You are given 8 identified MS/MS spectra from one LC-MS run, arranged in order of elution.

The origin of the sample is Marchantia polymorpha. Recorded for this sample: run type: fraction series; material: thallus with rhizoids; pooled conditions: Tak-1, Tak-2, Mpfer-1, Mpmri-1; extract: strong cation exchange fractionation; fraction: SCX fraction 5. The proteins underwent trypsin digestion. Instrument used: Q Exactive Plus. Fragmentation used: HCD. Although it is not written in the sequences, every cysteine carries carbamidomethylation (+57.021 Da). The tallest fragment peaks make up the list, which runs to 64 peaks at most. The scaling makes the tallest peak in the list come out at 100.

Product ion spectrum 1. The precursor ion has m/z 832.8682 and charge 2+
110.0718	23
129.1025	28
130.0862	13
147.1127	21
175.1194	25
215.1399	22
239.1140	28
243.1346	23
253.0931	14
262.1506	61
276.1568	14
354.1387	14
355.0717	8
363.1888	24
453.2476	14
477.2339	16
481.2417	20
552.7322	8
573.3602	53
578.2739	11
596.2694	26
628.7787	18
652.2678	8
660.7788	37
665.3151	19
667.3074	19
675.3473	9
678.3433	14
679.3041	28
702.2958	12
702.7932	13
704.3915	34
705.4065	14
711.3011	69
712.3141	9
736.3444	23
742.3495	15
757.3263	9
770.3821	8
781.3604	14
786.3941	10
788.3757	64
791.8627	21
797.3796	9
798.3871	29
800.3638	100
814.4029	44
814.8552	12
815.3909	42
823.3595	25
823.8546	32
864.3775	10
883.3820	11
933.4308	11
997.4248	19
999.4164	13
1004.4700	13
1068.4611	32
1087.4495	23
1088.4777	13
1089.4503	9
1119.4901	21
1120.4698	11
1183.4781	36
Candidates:
1) IETHDANM(ox)ASTNSEK selected as M+1 (very high, 99%)
Modifications: oxidation on M8
Formula: C65H106N20O29S
Calculated monoisotopic mass: 1662.7155 Da
Cleavages seen: 13 of 14
Neutral mass: 1663.722 Da (M+1 peak)
What each peak is: 147.1127 -> y1, 276.1568 -> y2, 363.1888 -> y3, 477.2339 -> y4, 578.2739 -> y5, 665.3151 -> y6, 736.3444 -> y7, 883.3820 -> y8, 997.4248 -> y9, 1068.4611 -> y10, 1183.4781 -> y11, 660.7788 -> y12++, 711.3011 -> y13++, 243.1346 -> b2, 481.2417 -> b4, 596.2694 -> b5, 667.3074 -> b6, 781.3604 -> b7, 999.4164 -> b9, 129.1025 -> y1-H2O, 130.0862 -> y1-NH3, 933.4308 -> y9-CH4SO, 1004.4700 -> y10-CH4SO, 1119.4901 -> y11-CH4SO, 628.7787 -> y12-CH4SO++, 652.2678 -> y12-NH3++, 679.3041 -> y13-CH4SO++, 702.2958 -> y13-H2O++, 702.7932 -> y13-NH3++, 215.1399 -> a2, 453.2476 -> a4, 800.3638 -> p-CH4SO++, 823.3595 -> p-H2O++, 823.8546 -> p-NH3++, 239.1140 -> int TH, 253.0931 -> int HD, 354.1387 -> int THD, 110.0718 -> Imm-H

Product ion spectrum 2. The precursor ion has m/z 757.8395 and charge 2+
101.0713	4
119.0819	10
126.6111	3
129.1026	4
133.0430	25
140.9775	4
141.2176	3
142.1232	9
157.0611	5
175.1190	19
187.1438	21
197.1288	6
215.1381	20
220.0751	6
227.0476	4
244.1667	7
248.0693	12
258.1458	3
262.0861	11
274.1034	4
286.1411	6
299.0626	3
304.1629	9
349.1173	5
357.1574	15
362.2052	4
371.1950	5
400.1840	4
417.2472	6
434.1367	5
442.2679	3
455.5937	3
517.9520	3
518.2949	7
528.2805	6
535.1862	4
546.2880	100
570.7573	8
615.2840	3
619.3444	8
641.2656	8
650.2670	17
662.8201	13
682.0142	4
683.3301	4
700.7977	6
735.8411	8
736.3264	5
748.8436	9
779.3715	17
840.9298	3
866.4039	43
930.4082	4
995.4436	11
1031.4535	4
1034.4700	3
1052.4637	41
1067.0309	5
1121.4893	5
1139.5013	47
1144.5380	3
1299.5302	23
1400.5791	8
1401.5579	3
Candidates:
1) ITCSGESCTTLER selected as M+1 (very high, 99%)
Modifications: only the fixed ones
Formula: C58H100N18O25S2
Calculated monoisotopic mass: 1512.6548 Da
Cleavages seen: 12 of 12
Neutral mass: 1513.664 Da (M+1 peak)
What each peak is: 175.1190 -> y1, 304.1629 -> y2, 417.2472 -> y3, 518.2949 -> y4, 619.3444 -> y5, 779.3715 -> y6, 866.4039 -> y7, 995.4436 -> y8, 1052.4637 -> y9, 1139.5013 -> y10, 1299.5302 -> y11, 650.2670 -> y11++, 1400.5791 -> y12, 700.7977 -> y12++, 215.1381 -> b2, 1034.4700 -> y9-H2O, 1121.4893 -> y10-H2O, 641.2656 -> y11-H2O++, 197.1288 -> b2-H2O, 357.1574 -> b3-H2O, 187.1438 -> a2, 220.0751 -> int CS-CO, 248.0693 -> int CS, 262.0861 -> int TC, 274.1034 -> int SGE, 349.1173 -> int TCS, 434.1367 -> int CSGE, 133.0430 -> Imm-C(cam)

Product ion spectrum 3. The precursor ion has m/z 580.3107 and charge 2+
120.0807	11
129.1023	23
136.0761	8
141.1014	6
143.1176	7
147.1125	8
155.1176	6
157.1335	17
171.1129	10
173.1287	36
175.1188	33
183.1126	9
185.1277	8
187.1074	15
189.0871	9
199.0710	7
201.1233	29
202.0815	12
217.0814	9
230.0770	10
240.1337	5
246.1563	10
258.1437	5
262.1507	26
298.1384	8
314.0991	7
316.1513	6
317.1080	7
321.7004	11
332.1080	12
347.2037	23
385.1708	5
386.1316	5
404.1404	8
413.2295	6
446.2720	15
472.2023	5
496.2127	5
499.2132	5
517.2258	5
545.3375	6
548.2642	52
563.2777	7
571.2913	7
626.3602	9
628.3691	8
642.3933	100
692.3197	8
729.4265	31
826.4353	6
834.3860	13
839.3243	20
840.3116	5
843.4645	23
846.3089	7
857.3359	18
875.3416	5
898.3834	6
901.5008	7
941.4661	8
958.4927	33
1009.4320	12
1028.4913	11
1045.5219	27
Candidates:
1) LSDNSPVVTAR selected as M+1 (very high, 99%)
Modifications: none
Formula: C48H83N15O18
Calculated monoisotopic mass: 1157.6041 Da
Cleavages seen: 10 of 10
Neutral mass: 1158.607 Da (M+1 peak)
What each peak is: 175.1188 -> y1, 246.1563 -> y2, 347.2037 -> y3, 446.2720 -> y4, 545.3375 -> y5, 642.3933 -> y6, 321.7004 -> y6++, 729.4265 -> y7, 843.4645 -> y8, 958.4927 -> y9, 1045.5219 -> y10, 201.1233 -> b2, 316.1513 -> b3, 517.2258 -> b5, 826.4353 -> y8-NH3, 413.2295 -> y8-H2O++, 941.4661 -> y9-NH3, 1028.4913 -> y10-NH3, 183.1126 -> b2-H2O, 298.1384 -> b3-H2O, 499.2132 -> b5-H2O, 173.1287 -> a2, 571.2913 -> p-NH3++, 202.0815 -> int NS, 230.0770 -> int DN, 317.1080 -> int SDN, 404.1404 -> int SDNS

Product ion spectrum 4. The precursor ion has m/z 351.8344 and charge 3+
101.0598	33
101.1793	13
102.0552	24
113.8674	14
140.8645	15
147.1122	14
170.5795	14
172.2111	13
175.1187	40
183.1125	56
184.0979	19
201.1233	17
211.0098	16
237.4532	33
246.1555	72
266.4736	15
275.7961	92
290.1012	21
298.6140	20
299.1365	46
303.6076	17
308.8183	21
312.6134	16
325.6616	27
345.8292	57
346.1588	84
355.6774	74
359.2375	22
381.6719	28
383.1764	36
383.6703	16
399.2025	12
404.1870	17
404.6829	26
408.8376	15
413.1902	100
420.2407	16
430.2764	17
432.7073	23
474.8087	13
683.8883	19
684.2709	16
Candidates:
1) EVDLEALAR plus a calcium ion in place of two protons (+37.947 Da), site not determined (high, 90%)
Neutral mass: 1052.481 Da
What each peak is: 175.1187 -> y1, 246.1555 -> y2, 359.2375 -> y3, 430.2764 -> y4, 299.1365 -> y5++, 355.6774 -> y6++, 237.4532 -> y6+++, 413.1902 -> y7++, 275.7961 -> y7+++, 308.8183 -> y8+++, 404.1870 -> y7-H2O++, 404.6829 -> y7-NH3++, 102.0552 -> a1, 201.1233 -> a2, 345.8292 -> p-H2O+++, 346.1588 -> p-NH3+++

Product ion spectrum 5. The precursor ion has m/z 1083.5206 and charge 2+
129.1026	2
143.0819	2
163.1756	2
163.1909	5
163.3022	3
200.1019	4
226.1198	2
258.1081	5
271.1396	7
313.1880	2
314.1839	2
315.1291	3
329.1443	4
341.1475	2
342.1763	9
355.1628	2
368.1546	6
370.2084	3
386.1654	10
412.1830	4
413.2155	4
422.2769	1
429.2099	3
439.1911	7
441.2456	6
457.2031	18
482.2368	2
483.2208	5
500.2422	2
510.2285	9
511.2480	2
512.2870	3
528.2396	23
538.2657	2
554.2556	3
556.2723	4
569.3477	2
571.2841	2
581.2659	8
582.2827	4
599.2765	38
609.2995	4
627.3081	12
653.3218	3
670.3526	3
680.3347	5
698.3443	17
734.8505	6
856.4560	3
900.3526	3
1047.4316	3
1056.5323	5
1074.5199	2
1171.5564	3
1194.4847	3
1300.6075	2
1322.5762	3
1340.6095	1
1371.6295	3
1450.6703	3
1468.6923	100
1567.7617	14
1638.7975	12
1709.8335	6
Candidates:
1) AADAGAAAVPAEDAESAEFFKK (very high, 99%)
Modifications: none
Formula: C95H144N24O34
Calculated monoisotopic mass: 2165.0277 Da
Cleavages seen: 15 of 21
Neutral mass: 2165.027 Da
What each peak is: 422.2769 -> y3, 569.3477 -> y4, 856.4560 -> y7, 1056.5323 -> y9, 1171.5564 -> y10, 1300.6075 -> y11, 1371.6295 -> y12, 1468.6923 -> y13, 734.8505 -> y13++, 1567.7617 -> y14, 1638.7975 -> y15, 1709.8335 -> y16, 143.0819 -> b2, 258.1081 -> b3, 329.1443 -> b4, 386.1654 -> b5, 457.2031 -> b6, 528.2396 -> b7, 599.2765 -> b8, 698.3443 -> b9, 129.1026 -> y1-H2O, 368.1546 -> b5-H2O, 439.1911 -> b6-H2O, 510.2285 -> b7-H2O, 581.2659 -> b8-H2O, 680.3347 -> b9-H2O, 429.2099 -> a6, 500.2422 -> a7, 571.2841 -> a8, 670.3526 -> a9, 1074.5199 -> p-H2O++, 200.1019 -> int AGA, 271.1396 -> int AGAA, 313.1880 -> int AAAV, 315.1291 -> int ADAG

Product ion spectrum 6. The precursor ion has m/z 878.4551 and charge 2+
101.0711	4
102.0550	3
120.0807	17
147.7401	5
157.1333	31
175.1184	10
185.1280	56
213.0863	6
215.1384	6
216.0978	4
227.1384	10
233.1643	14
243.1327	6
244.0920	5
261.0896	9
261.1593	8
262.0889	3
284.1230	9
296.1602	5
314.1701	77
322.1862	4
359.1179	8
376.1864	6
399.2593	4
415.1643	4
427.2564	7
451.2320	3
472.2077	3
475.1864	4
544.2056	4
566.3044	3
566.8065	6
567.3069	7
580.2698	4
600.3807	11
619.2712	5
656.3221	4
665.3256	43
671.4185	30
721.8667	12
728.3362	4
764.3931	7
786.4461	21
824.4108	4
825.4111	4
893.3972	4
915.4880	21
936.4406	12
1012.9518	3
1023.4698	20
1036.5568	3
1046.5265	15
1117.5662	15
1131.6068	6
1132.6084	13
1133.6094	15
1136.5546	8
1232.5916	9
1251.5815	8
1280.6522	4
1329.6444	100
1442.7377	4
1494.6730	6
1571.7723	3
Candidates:
1) AIELPDAMEN(deam)AGAALIR (very high, 99%)
Modifications: deamidation on N10
Formula: C75H126N20O26S
Calculated monoisotopic mass: 1754.8873 Da
Cleavages seen: 11 of 16
Neutral mass: 1754.896 Da
What each peak is: 175.1184 -> y1, 600.3807 -> y6, 671.4185 -> y7, 786.4461 -> y8, 915.4880 -> y9, 1046.5265 -> y10, 1117.5662 -> y11, 1232.5916 -> y12, 1329.6444 -> y13, 665.3256 -> y13++, 1442.7377 -> y14, 721.8667 -> y14++, 1571.7723 -> y15, 185.1280 -> b2, 314.1701 -> b3, 427.2564 -> b4, 656.3221 -> y13-H2O++, 296.1602 -> b3-H2O, 157.1333 -> a2, 399.2593 -> a4, 213.0863 -> int PD, 215.1384 -> int IE-CO, 243.1327 -> int IE, 244.0920 -> int N(deam)AG, 261.0896 -> int ME, 284.1230 -> int PDA, 415.1643 -> int PDAM, 544.2056 -> int PDAME, 102.0550 -> Imm-E

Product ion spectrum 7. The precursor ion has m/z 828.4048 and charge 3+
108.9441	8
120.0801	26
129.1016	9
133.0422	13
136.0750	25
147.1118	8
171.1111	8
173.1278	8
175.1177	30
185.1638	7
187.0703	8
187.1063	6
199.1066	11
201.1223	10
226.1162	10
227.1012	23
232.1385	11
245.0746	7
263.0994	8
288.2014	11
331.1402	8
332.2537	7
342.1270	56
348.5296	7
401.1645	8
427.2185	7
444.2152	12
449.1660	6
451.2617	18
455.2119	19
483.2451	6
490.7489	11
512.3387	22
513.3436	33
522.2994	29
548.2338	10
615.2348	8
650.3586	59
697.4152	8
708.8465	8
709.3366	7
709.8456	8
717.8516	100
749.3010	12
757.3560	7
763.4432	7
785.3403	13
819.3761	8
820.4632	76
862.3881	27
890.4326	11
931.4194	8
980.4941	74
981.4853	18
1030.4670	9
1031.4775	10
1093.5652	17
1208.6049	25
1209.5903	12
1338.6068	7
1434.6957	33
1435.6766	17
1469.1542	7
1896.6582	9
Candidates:
1) ADVDFSNISVPEDLCGIQAYLR selected as M+1 (very high, 99%)
Modifications: only the fixed ones
Formula: C108H168N28O37S
Calculated monoisotopic mass: 2481.1846 Da
Cleavages seen: 16 of 21
Neutral mass: 2482.193 Da (M+1 peak)
What each peak is: 175.1177 -> y1, 288.2014 -> y2, 451.2617 -> y3, 522.2994 -> y4, 650.3586 -> y5, 763.4432 -> y6, 820.4632 -> y7, 980.4941 -> y8, 490.7489 -> y8++, 1093.5652 -> y9, 1208.6049 -> y10, 1434.6957 -> y12, 717.8516 -> y12++, 187.0703 -> b2, 401.1645 -> b4, 548.2338 -> b5, 749.3010 -> b7, 862.3881 -> b8, 708.8465 -> y12-H2O++, 709.3366 -> y12-NH3++, 931.4194 -> b9-H2O, 171.1111 -> int GI, 173.1278 -> int IS-CO, 187.1063 -> int SV, 199.1066 -> int PE-CO, 201.1223 -> int IS, 227.1012 -> int PE, 245.0746 -> int ED, 263.0994 -> int DF, 331.1402 -> int LCG, 342.1270 -> int PED, 455.2119 -> int PEDL, 120.0801 -> Imm-F, 133.0422 -> Imm-C(cam), 136.0750 -> Imm-Y

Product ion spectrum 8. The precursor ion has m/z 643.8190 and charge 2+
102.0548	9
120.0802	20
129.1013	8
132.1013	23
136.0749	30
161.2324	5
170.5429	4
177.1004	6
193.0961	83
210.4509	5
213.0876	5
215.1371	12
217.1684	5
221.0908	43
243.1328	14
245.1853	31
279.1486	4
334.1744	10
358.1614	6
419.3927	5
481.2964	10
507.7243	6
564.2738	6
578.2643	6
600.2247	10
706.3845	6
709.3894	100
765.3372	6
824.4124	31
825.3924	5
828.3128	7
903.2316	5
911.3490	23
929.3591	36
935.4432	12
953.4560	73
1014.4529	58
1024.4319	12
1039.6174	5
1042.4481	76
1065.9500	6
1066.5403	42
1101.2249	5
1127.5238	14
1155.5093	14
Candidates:
1) GYIEDPMTLLL plus a sodium ion in place of a proton (+21.982 Da), site not determined (high, 90%)
Neutral mass: 1285.623 Da
What each peak is: 132.1013 -> y1, 245.1853 -> y2, 824.4124 -> y7, 953.4560 -> y8, 1066.5403 -> y9, 221.0908 -> b2, 334.1744 -> b3, 600.2247 -> b5, 828.3128 -> b7, 929.3591 -> b8, 1042.4481 -> b9, 935.4432 -> y8-H2O, 911.3490 -> b8-H2O, 1024.4319 -> b9-H2O, 193.0961 -> a2, 1014.4529 -> a9, 215.1371 -> int TL, 243.1328 -> int IE, 102.0548 -> Imm-E, 136.0749 -> Imm-Y